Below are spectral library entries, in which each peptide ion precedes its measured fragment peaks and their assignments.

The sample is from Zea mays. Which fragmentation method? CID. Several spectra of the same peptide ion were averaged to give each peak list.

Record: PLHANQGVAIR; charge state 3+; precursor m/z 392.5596
217.081 7;
237.145 10;
251.145 7 "LH internal";
253.158 6;
260.133 7;
267.139 8 "b5^2+";
268.167 6;
271.170 9 "y2-NH3";
278.118 6;
278.157 6;
288.197 8 "y2";
305.129 10;
317.209 6;
322.184 7 "y6^2+";
322.653 7 "b6-NH3^2+";
323.138 7 "HAN internal";
328.655 11;
342.207 6 "y3-NH3";
348.196 26 "b3";
350.176 15;
359.233 100 "y3";
401.283 12;
419.234 8 "b4";
425.215 12;
425.219 10;
437.215 6;
458.246 6;
458.300 30 "y4";
473.241 7;
473.293 7;
480.217 8;
486.235 7;
505.280 6 "a5";
510.271 6;
515.324 70 "y5";
516.314 32;
517.309 7;
519.254 14;
525.307 18;
531.288 12 "y10-NH3^2+";
533.273 22 "b5";
559.250 8;
586.320 27;
588.251 7;
610.282 8;
626.351 30 "y6-NH3";
631.280 6;
638.282 8;
643.377 25 "y6";
653.364 18;
655.318 16;
658.311 6;
661.333 9 "b6";
673.337 17;
681.362 7;
684.295 13;
701.330 16 "b7-NH3";
718.347 17 "b7";
740.396 11 "y7-NH3";
752.374 6;
757.414 6 "y7";
811.421 24;
811.427 25 "y8-NH3";
828.458 12 "y8"
Confidence in the match: confident

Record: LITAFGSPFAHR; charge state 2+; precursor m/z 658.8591
227.167 5 "b2";
244.132 8;
268.152 6;
282.208 5;
303.146 5;
310.207 15 "b3-H2O";
311.204 5;
312.167 5 "y2";
320.142 5;
328.218 4 "b3";
353.247 4;
372.266 4;
381.247 5 "b4-H2O";
383.214 7 "y3";
397.239 6;
399.254 5 "b4";
405.244 4;
418.202 7;
433.235 9 "ITAF internal";
437.223 6;
438.259 6;
443.221 6;
459.725 24 "y8^2+";
459.791 6;
477.254 4;
486.229 6 "y9-H2O^2+";
490.252 5;
506.225 4;
517.246 8;
518.317 10;
528.309 4 "b5-H2O";
530.266 5 "y4";
531.278 8;
545.306 6;
545.766 18 "y10^2+";
550.291 4;
589.319 4;
599.420 4;
604.343 5;
610.303 5 "y5-NH3";
627.322 26 "y5";
637.341 4;
649.844 4 "parent-H2O^2+";
650.347 7 "parent-NH3^2+";
650.838 10 "parent-NH3^2+ isotope";
672.377 5 "b7-H2O";
690.320 4;
714.354 27 "y6";
719.365 4;
753.363 8 "y7-H2O";
756.372 4;
771.380 100 "y7";
783.463 5;
830.427 6;
900.445 7 "y8-H2O";
918.437 76 "y8";
919.452 37 "y8 isotope";
969.434 4;
977.531 4;
989.472 22 "y9";
1071.581 4;
1073.555 4;
1089.603 4;
1090.534 44 "y10"
Confidence in the match: confident

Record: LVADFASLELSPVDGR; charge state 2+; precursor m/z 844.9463
399.216 18 "b4";
405.169 11 "ADFA internal";
518.253 17;
518.289 20 "a5";
543.279 81 "y5";
546.284 31 "b5";
587.274 12;
589.323 13 "a6";
605.286 10;
617.320 37 "b6";
630.311 100 "y6";
686.340 18 "b7-H2O";
704.352 30 "b7";
734.325 10;
743.393 73 "y7";
799.425 20 "b8-H2O";
817.432 22 "b8";
835.921 17 "parent-H2O^2+";
836.433 24 "parent-H2O^2+ isotope";
847.402 21;
872.435 96 "y8";
946.475 28 "b9";
985.518 42 "y9";
1060.564 11;
1072.550 73 "y10";
1143.586 40 "y11";
1146.590 14 "b11";
1290.655 13 "y12";
1476.713 10 "y14"
Confidence in the match: confident

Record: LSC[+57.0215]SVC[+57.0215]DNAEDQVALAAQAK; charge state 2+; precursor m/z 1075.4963
346.203 40 "y3";
361.145 16 "b3";
417.243 53 "y4";
418.240 14 "y4 isotope";
488.275 90 "y5";
520.254 7;
529.238 13 "b5-H2O";
547.253 10 "b5";
549.249 12;
601.355 18 "y6";
672.394 100 "y7";
707.271 27 "b6";
709.282 11;
771.460 56 "y8";
822.298 35 "b7";
823.290 9 "b7 isotope";
920.337 4;
1007.393 19 "b9";
1009.390 9;
1014.547 7 "y10";
1015.532 22;
1058.458 12;
1066.495 11 "parent-H2O^2+";
1066.980 23 "parent-NH3^2+";
1067.966 18;
1079.130 4;
1136.438 11 "b10";
1143.575 19 "y11";
1144.597 10 "y11 isotope";
1296.666 13
Confidence in the match: confident

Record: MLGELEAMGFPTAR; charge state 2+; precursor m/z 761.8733
217.133 17 "a2";
284.192 19;
359.170 30;
373.188 12;
430.203 12;
431.192 41 "b4";
434.234 5;
444.249 59 "y4";
462.225 11;
498.261 5;
544.270 29 "b5";
561.303 10;
571.323 6;
572.322 14;
591.318 21 "y5";
600.338 27;
605.792 31;
608.374 12;
613.312 17;
626.384 21;
630.796 13 "y12-H2O^2+";
633.278 9;
647.856 29;
648.338 100 "y6";
655.320 22;
674.325 23;
687.369 48;
696.340 15 "y13^2+";
716.354 8 "a7";
744.351 27 "b7";
746.344 8;
750.395 37;
751.389 21;
752.375 32;
752.398 29;
752.849 14 "parent-H2O^2+";
763.933 18;
779.376 67 "y7";
788.413 82;
845.430 21;
850.410 92 "y8";
875.384 10 "b8";
879.435 26;
880.435 43;
889.462 21;
901.502 34;
950.472 74;
958.511 19;
979.453 89 "y9";
1002.549 66;
1049.538 46;
1079.474 9 "b10";
1092.529 46 "y10";
1094.559 11;
1130.600 42;
1209.569 25;
1211.567 18;
1278.590 28 "y12";
1309.634 21
Confidence in the match: confident